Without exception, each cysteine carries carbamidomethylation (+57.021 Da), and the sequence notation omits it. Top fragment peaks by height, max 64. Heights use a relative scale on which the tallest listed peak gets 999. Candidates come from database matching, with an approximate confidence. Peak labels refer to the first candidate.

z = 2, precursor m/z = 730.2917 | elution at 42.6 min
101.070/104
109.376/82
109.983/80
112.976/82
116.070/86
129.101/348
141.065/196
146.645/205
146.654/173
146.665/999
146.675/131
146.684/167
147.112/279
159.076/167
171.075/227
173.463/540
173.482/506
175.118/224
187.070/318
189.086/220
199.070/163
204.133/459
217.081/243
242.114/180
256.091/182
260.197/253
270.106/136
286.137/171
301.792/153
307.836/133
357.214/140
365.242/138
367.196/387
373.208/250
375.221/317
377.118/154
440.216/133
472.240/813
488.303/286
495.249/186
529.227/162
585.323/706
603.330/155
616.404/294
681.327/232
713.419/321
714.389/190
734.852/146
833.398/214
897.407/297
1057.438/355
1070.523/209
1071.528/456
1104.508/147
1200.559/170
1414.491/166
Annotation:
| m/z | ion |
|---|---|
| 147.112 | y1 |
| 204.133 | y2 |
| 367.196 | y3 |
| 495.249 | y4 |
| 681.327 | y5 |
| 897.407 | y7 |
| 1057.438 | y8 |
| 529.227 | y8 2+ |
| 187.070 | b2 |
| 129.101 | y1-H2O |
| 256.091 | b3-H2O |
| 159.076 | a2 |
| 101.070 | imm Q |
Proposed peptide: ADSECSEWQYGK
Chance of being right: 99%
Modified residues: only the fixed ones; Intensity explained: 24%; Observed mass: 1458.569 Da; Order not shown by the fragments: A1-D2, S3-E4, S6-E7

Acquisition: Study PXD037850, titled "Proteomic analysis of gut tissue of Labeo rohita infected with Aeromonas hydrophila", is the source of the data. The sample originates from Labeo rohita. The sample: material: intestine tissue; treatment: vehicle (PBS injection); time: 48 hours post infection. The digestion used trypsin. Acquisition details: instrument Orbitrap Fusion, fragmentation HCD.